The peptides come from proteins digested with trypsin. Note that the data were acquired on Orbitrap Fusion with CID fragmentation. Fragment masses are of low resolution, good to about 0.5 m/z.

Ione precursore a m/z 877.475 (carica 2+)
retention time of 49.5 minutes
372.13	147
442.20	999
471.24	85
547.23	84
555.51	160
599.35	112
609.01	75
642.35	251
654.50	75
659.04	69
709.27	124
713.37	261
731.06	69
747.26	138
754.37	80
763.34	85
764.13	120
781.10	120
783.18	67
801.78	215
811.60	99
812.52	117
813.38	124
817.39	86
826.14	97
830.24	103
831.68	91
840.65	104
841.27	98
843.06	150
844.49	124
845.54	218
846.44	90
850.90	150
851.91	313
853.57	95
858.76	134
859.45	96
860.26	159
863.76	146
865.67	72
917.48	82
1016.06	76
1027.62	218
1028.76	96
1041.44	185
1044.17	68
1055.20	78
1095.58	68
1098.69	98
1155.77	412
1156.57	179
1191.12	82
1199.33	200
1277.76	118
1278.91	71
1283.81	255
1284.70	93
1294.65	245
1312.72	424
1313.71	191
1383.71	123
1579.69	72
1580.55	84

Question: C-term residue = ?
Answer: It is arginine (R).

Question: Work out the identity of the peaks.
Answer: 442.20 -> y4+, 555.51 -> y5+, 642.35 -> y6+, 713.37 -> y7+, 812.52 -> y8+, 1027.62 -> y10+, 1098.69 -> y11+, 1155.77 -> y12+, 1283.81 -> y14+, 372.13 -> b3+, 471.24 -> b4+, 599.35 -> b6+, 1041.44 -> b11+, 1312.72 -> b14+, 1579.69 -> b17+, 709.27 -> b8-H2O+, 1095.58 -> b12-NH3+, 1294.65 -> b14-H2O+, 1028.76 -> y10+ iso1, 1284.70 -> y14+ iso1, 1313.71 -> b14+ iso1, 1580.55 -> b17+ iso1

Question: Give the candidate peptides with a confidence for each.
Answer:
1) NEQVGAGASQVASLPAVR: 99%